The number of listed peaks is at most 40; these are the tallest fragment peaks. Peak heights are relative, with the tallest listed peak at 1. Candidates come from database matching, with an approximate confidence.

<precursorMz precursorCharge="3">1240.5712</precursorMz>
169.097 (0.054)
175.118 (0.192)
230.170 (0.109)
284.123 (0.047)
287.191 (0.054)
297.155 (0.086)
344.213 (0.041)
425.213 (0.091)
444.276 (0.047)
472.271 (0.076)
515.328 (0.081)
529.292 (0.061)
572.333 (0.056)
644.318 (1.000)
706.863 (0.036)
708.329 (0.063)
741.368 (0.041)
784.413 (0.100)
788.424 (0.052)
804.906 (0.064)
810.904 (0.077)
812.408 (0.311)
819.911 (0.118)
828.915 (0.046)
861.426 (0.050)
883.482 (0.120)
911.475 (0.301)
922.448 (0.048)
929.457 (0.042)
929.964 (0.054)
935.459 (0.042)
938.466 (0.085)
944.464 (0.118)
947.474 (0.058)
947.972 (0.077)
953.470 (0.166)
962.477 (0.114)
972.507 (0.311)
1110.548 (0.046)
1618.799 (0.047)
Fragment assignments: 175.12 y1 +R, 515.33 y4 +QLV, 788.42 y7 +GSE, 972.51 y9 +PS, 287.19 b1 +(tmt)-G, 344.21 b2 +G, 472.27 b3 +Q, 529.29 b4 +G, 644.32 b5 +D, 741.37 b6 +P, 812.41 b7 +A, 911.48 b8 +V, 1618.80 b15, 706.86 y13-H3PO4^2+, 819.91 y15-H3PO4^2+, 444.28 a3, 784.41 a7, 883.48 a8, 169.10 int(PA), 284.12 int(DPA), 297.16 int(PAQ), 425.21 int(PAQQ), 230.17 cleaved tag
Hits:
  (tmt)-GGQGDPAVPAQQPADPST(ph)PERQSS(ph)PSGSEQLVR (0.55)
  (tmt)-GGQGDPAVPAQQPADPS(ph)TPERQSS(ph)PSGSEQLVR (0.20)
  (tmt)-GGQGDPAVPAQQPADPST(ph)PERQS(ph)SPSGSEQLVR (0.05)
  (tmt)-GGQGDPAVPAQQPADPS(ph)T(ph)PERQSSPSGSEQLVR (0.05)
  none of these (0.15)
Same sequence; the site is what is uncertain.
Protein match: Zinc finger protein 185 (ZNF185, O15231); Protein positions: 430-462; Species: Homo sapiens

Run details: This sample is of Homo sapiens origin. Experimental condition: strain: HuCCT1; material: biliary tract cancer cells; extract: IMAC phosphopeptide enrichment. The protein sample was treated with trypsin for digestion. Instrument = Q Exactive.